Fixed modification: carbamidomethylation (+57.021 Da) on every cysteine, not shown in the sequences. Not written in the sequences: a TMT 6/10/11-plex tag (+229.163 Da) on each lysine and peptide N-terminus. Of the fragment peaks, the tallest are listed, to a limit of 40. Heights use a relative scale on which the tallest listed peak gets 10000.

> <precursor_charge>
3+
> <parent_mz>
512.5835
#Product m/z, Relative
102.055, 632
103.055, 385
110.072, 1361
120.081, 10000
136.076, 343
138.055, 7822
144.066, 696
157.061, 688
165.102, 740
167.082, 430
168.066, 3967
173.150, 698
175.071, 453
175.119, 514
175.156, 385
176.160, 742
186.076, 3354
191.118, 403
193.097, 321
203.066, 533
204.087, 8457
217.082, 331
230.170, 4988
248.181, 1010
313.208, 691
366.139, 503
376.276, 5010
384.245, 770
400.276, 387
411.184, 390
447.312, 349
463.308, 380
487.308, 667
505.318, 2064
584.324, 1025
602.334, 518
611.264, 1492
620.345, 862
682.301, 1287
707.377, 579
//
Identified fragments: 120.081 = immonium F; 376.276 = y1; 230.170 = intact tag; 505.318 = y2; 611.264 = b3; 682.301 = b4; 584.324 = b4-H3PO4; 620.345 = y3; 384.245 = b2-H3PO4; 487.308 = y2-H2O; 102.055 = immonium E; 707.377 = y4; 602.334 = y3-H2O; 411.184 = b1
Hits:
  T[Phospho]AEAFSDEK: 0.99
Modifications: phosphorylation on T1
Molecular formula: C58[13C]8H105N12[15N]2O25P
Precursor mass error: -2.3 ppm
Matched intensity: 46%
Backbone bonds with an ion: 7 of 8
Precursor neutral mass: 1534.729 Da

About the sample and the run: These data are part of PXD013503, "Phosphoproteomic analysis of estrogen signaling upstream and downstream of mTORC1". The sample derives from Homo sapiens. Acquisition instrument: Q Exactive.